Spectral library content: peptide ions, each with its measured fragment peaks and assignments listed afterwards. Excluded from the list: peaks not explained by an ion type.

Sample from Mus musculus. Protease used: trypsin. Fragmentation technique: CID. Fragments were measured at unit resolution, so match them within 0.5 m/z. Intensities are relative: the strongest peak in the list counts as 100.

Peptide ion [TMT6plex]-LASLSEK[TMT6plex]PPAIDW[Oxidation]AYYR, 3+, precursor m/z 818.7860
343.22 5 b1
594.53 99 b7²⁺
642.96 11 b8²⁺
774.21 54 y5
775.33 32 y5 13C
783.96 24 b11²⁺
841.22 100 b12²⁺
921.00 13 y13²⁺
1002.39 8 y7
1021.02 9 y15²⁺
1057.02 23 y16²⁺
1059.39 20 b15²⁺
1170.39 9 y9
1171.35 3 y9 13C
1267.47 26 y10
Estimated confidence: 85%